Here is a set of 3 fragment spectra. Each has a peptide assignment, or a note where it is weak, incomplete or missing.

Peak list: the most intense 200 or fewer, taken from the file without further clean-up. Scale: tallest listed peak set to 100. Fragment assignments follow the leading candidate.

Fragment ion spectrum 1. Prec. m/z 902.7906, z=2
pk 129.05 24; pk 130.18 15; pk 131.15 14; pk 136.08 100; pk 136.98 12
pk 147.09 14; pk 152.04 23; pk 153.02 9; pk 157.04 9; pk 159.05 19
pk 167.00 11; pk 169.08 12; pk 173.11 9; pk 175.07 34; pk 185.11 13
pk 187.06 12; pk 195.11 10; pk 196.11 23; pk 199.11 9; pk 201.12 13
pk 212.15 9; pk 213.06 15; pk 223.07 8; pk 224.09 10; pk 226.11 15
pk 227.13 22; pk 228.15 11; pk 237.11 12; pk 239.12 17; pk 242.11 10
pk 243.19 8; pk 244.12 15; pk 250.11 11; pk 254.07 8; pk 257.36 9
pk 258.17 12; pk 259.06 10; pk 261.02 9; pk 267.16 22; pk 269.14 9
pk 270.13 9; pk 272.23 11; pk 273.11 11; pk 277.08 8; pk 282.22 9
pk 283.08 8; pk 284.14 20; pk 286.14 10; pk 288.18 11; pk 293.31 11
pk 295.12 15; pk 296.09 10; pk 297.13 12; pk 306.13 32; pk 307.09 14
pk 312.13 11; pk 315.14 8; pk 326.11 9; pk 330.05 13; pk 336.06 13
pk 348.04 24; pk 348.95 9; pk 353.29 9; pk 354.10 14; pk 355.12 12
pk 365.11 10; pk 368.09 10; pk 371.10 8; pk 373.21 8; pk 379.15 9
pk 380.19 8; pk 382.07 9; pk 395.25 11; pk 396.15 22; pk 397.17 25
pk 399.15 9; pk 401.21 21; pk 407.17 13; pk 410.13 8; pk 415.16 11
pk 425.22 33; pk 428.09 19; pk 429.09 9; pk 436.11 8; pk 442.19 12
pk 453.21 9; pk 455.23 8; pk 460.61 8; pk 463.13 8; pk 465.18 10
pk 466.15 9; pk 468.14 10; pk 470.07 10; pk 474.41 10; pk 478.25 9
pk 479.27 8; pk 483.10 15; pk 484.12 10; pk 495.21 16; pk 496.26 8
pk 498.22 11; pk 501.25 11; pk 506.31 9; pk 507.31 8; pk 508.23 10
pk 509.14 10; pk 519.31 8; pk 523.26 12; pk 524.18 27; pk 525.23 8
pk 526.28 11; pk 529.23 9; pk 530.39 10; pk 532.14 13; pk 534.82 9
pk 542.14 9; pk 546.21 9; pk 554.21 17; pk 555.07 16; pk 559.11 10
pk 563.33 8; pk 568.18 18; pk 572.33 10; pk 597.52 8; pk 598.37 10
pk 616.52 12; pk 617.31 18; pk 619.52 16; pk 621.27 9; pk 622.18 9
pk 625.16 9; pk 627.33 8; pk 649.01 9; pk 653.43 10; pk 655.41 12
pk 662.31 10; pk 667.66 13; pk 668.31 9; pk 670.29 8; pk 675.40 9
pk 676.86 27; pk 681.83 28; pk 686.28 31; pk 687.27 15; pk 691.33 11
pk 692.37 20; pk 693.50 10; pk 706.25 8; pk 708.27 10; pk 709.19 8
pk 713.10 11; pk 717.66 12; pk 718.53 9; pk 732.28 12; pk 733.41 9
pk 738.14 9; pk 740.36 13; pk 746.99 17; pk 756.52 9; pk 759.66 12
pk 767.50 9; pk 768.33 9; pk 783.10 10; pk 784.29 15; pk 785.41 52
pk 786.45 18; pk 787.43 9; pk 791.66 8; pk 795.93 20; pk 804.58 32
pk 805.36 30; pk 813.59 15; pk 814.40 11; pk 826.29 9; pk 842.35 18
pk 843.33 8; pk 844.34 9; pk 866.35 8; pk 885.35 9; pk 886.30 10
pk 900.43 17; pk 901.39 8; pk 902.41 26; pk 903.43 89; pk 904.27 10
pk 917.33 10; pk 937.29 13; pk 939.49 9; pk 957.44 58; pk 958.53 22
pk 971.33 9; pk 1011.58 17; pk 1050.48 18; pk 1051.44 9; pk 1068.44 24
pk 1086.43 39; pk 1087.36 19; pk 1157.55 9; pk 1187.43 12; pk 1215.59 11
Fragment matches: y3 +REP = 401.21 | y4 +E = 530.39 | y5 +S = 617.31 | y6 +S(ph) = 784.29 | b2 +SA = 159.05 | b3 +S(ph) = 326.11 | b6 +S(ph)GA = 621.27 | y6-H3PO4 = 686.28 | y7-H3PO4 = 785.41 | y8-H3PO4 = 900.43 | y9-H3PO4 = 957.44 | y10-H3PO4 = 1086.43 | y11-H3PO4 = 1157.55 | b5-H2O = 532.14 | y6-H3PO4 isotope = 687.27 | y7-H3PO4 isotope = 786.45 | y8-H3PO4 isotope = 901.39 | y9-H3PO4 isotope = 958.53 | y10-H3PO4 isotope = 1087.36
Assignment: SAS(ph)S(ph)GAEGDVS(ph)SEREP
Estimated probability: 85%
Close rivals: S(ph)ASS(ph)GAEGDVS(ph)SEREP, probability 10%
The doubt is over which residue is modified.
Cleavages seen: 7 of 15

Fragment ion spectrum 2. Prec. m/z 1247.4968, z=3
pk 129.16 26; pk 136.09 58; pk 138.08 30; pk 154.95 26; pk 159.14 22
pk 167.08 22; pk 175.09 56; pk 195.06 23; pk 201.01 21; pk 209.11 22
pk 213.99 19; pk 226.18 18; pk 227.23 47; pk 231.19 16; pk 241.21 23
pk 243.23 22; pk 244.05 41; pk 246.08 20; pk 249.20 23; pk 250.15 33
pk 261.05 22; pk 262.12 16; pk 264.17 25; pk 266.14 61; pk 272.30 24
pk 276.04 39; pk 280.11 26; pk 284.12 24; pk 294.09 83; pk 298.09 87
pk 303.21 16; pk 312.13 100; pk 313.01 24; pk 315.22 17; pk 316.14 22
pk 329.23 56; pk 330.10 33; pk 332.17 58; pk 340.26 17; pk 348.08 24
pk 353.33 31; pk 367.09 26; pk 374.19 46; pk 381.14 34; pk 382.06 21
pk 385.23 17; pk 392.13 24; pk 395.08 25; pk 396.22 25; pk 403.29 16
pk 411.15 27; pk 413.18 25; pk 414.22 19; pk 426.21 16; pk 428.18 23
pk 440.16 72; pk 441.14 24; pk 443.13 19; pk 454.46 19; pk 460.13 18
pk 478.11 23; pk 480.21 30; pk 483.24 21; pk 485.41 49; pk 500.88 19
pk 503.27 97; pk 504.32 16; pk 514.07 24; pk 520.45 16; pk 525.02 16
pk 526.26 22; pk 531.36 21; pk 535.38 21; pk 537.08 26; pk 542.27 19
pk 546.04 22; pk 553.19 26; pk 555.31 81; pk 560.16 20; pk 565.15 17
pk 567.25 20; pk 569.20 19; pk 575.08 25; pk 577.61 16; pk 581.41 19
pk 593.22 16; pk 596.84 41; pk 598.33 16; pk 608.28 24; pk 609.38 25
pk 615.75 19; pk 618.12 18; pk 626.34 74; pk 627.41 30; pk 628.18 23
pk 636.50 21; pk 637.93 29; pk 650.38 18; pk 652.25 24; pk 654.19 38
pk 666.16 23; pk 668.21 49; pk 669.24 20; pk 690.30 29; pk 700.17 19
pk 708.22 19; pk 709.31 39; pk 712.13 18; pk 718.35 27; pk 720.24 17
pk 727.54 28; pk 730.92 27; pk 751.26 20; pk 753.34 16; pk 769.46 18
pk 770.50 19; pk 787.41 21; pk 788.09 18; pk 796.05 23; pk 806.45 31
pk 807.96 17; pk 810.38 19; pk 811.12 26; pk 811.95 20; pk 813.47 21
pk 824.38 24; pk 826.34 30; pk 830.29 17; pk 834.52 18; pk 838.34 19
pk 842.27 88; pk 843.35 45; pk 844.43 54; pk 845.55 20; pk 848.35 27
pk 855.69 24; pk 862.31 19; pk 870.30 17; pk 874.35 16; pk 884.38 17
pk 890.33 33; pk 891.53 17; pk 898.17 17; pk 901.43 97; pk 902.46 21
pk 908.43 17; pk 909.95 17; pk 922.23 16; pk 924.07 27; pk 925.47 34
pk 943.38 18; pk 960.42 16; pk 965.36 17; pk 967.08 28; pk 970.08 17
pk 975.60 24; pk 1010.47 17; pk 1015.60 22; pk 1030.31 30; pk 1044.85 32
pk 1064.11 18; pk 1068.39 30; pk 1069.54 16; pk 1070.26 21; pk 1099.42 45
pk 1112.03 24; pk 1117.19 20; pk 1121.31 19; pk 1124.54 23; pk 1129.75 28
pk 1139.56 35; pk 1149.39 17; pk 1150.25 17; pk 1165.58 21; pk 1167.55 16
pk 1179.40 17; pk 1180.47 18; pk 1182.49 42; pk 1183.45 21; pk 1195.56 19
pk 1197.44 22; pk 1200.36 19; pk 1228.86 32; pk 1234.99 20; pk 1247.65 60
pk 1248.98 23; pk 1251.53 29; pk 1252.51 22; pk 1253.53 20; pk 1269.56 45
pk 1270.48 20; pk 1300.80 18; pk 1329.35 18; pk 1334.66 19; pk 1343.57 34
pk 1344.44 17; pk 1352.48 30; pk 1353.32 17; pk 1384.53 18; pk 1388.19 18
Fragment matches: y2 +QR = 303.21 | y3 +A = 374.19 | y4 +E = 503.27 | y7 +PED = 844.43 | y8 +G = 901.43 | y9 +E = 1030.31 | y10 +S(ph) = 1197.44 | b3 +SSH = 312.13 | b4 +Q = 440.16 | b5 +D = 555.31 | b6 +A = 626.34 | b8 +TD = 842.27 | b10 +PE = 1068.39 | b11 +A = 1139.56 | y7-H2O = 826.34 | y8-NH3 = 884.38 | y10-H3PO4 = 1099.42 | y10-H2O = 1179.40 | y10-NH3 = 1180.47 | b3-H2O = 294.09 | b6-H2O = 608.28 | b7-H2O = 709.31 | a3 = 284.12 | y1 or b2 = 175.09 | Imm-W = 159.14 | b4 isotope = 441.14 | y4 isotope = 504.32 | b6 isotope = 627.41 | b8 isotope = 843.35 | y7 isotope = 845.55 | y8 isotope = 902.46 | b10 isotope = 1069.54
Assignment: SSHQDATDPEALWGVHQT(ph)EADSTS(ph)EGPEDEAQR
Estimated probability: 35%
Close rivals: SSHQDATDPEALWGVHQTEADS(ph)TS(ph)EGPEDEAQR, probability 35%; SSHQDATDPEALWGVHQTEADST(ph)S(ph)EGPEDEAQR, probability 20%
The doubt is over which residue is modified.

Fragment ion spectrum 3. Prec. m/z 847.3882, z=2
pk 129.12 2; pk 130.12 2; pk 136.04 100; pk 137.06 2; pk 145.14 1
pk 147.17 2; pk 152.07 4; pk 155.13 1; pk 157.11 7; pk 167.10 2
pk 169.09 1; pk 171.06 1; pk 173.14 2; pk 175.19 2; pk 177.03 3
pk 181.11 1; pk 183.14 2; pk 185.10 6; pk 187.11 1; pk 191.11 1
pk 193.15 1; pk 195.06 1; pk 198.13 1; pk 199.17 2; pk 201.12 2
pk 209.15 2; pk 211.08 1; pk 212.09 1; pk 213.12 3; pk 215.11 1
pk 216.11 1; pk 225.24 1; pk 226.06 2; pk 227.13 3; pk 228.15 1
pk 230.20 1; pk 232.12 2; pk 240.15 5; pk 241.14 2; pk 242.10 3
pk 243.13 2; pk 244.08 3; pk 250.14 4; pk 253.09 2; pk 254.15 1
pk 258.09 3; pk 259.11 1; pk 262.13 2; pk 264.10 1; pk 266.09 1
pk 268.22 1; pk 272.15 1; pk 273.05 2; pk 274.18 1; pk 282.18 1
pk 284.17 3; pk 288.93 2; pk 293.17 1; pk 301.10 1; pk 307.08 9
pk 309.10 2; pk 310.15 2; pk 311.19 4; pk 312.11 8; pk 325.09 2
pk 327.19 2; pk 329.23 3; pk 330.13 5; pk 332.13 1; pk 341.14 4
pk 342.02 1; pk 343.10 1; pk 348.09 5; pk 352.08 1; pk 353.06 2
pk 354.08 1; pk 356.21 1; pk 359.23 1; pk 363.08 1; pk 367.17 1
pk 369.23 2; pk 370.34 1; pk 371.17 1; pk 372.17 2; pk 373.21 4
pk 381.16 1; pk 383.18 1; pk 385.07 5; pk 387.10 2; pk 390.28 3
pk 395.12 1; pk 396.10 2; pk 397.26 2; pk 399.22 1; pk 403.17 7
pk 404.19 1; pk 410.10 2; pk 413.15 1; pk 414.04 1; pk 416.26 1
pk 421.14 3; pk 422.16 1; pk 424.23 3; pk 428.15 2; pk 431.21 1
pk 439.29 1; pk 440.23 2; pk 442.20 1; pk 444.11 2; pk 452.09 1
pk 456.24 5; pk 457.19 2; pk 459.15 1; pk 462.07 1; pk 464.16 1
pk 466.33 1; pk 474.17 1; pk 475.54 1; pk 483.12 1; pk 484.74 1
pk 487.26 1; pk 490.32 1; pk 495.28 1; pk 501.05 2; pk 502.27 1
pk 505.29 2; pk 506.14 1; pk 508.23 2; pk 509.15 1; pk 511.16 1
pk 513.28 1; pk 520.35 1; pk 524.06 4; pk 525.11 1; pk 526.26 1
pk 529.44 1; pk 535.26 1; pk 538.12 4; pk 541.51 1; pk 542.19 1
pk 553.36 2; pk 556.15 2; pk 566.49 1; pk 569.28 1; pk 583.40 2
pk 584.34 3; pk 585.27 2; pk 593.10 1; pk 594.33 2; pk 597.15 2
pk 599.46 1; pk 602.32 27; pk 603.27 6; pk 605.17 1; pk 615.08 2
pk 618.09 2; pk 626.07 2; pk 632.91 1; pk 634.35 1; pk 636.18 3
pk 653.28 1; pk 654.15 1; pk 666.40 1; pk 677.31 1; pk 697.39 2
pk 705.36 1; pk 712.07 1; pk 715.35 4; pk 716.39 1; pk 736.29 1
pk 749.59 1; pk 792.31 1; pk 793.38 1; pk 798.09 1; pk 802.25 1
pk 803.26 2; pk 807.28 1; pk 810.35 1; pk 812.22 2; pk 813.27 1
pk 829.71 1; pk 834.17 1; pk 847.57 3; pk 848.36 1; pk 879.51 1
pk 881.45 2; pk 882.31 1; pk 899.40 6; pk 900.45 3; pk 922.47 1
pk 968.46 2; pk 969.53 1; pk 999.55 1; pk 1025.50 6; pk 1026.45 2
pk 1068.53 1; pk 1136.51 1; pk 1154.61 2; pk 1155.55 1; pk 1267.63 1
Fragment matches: y1 +K = 147.17 | y2 +D = 262.13 | y3 +Q = 390.28 | y5 +PD = 602.32 | y6 +L = 715.35 | y8 +PS = 899.40 | b2 +AL = 185.10 | b3 +G = 242.10 | b4 +S = 329.23 | y1-H2O = 129.12 | y1-NH3 = 130.12 | y2-H2O = 244.08 | y3-H2O = 372.17 | y3-NH3 = 373.21 | y5-H2O = 584.34 | y10-H3PO4 = 1025.50 | b4-H2O = 311.19 | b5-H2O = 424.23 | a2 = 157.11 | y5 isotope = 603.27 | y6 isotope = 716.39 | y8 isotope = 900.45 | y10-H3PO4 isotope = 1026.45
Assignment: ALGSLEGS(ph)PSLPDQDK
Estimated probability: 98%
Cleavages seen: 9 of 15

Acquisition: The origin of the sample is Mus musculus. Instrument of acquisition: Orbitrap Fusion Lumos. Fragment m/z values are accurate only to about 0.5.